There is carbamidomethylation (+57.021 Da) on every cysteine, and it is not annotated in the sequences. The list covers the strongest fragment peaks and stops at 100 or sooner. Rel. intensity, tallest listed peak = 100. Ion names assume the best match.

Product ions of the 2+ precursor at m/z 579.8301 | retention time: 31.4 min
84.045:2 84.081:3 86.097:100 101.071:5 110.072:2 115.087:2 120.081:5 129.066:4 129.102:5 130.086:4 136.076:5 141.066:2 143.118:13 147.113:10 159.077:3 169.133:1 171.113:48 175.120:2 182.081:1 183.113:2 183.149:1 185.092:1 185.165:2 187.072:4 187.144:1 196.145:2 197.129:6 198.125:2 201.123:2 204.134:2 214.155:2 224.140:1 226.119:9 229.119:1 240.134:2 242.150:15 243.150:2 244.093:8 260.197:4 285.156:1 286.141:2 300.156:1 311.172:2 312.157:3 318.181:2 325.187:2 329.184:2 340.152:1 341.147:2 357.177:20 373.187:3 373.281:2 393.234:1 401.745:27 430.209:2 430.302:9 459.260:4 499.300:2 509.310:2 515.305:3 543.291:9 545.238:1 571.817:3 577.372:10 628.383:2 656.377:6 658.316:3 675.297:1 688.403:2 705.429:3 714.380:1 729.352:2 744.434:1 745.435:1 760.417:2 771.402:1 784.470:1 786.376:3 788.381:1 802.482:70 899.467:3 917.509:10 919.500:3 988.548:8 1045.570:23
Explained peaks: 147.113 = y1 +K; 260.197 = y2 +I; 373.281 = y3 +L; 430.302 = y4 +G; 577.372 = y5 +F; 705.429 = y6 +Q; 802.482 = y7 +P; 401.745 = y7^2+; 917.509 = y8 +D; 459.260 = y8^2+; 988.548 = y9 +A; 1045.570 = y10 +G; 171.113 = b2 +LG; 242.150 = b3 +A; 357.177 = b4 +D; 729.352 = b7 +PQF; 786.376 = b8 +G; 899.467 = b9 +L; 129.102 = y1-H2O; 130.086 = y1-NH3; 688.403 = y6-NH3; 393.234 = y7-NH3^2+; 224.140 = b3-H2O; 143.118 = a2; 214.155 = a3; 329.184 = a4; 129.066 = internal-GA; 159.077 = internal-AD-CO; 187.072 = internal-AD; 198.125 = internal-PQ-CO; 226.119 = internal-PQ; 244.093 = internal-GAD; 318.181 = internal-FGL; 341.147 = internal-DPQ; 373.187 = internal-PQF; 430.209 = internal-PQFG; 543.291 = internal-PQFGL; 656.377 = internal-PQFGLI; 84.045 = imm Q-NH3; 84.081 = imm K-NH3; 86.097 = imm L/I; 101.071 = imm Q; 120.081 = imm F
Interpretation: LGADPQFGLIK (confident, 99%)
Modified residues: none
Share of listed intensity explained: 86%
Bonds covered: 10 of 10
Species: Homo sapiens

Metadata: Source species: Homo sapiens. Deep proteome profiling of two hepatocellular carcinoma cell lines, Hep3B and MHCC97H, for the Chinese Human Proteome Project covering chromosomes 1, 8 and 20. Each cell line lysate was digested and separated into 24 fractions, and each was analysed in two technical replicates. Recorded for this sample: run type: fraction series; strain: Hep3B; material: cells; health: hepatocellular carcinoma; method: Q Exactive, data-dependent LC-MS/MS; fraction: fraction 8. Ion dissociation was performed by HCD.